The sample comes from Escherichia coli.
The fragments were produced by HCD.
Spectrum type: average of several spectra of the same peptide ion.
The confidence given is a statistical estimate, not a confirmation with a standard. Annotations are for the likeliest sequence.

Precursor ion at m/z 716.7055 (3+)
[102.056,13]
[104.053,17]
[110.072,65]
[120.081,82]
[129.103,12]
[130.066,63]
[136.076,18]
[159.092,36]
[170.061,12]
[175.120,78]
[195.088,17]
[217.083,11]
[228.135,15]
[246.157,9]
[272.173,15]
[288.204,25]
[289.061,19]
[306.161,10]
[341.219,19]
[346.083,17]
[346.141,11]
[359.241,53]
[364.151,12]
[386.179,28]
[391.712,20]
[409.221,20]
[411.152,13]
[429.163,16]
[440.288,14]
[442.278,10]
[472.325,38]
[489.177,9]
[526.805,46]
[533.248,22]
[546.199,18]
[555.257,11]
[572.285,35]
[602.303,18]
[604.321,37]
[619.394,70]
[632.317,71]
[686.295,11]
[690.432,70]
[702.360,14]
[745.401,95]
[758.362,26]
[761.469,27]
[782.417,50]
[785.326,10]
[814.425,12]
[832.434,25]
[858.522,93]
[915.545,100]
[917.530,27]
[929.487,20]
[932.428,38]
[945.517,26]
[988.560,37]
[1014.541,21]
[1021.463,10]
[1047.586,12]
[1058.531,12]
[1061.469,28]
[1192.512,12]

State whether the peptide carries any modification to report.
Yes, namely trioxidation on C9.

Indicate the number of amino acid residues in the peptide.
Number of residues: 19.

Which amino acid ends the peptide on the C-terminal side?
Arginine, symbol R.

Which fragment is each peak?
175.120,y1
288.204,y2
359.241,y3
472.325,y4
619.394,y5
690.432,y6
761.469,y7
858.522,y8
915.545,y9
526.805,y10++
602.303,y11++
702.360,y13++
386.179,b3
533.248,b4
632.317,b5
745.401,b6
832.434,b7
945.517,b8
814.425,b7-H2O
604.321,a5
917.530,a8
195.088,internal HG
289.061,internal C(triox)H
346.083,internal C(triox)HG
489.177,internal SLC(triox)H
110.072,H immonium
120.081,F immonium

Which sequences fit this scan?
  NDRFVISLC(triox)HGPAAFLALR [0.99]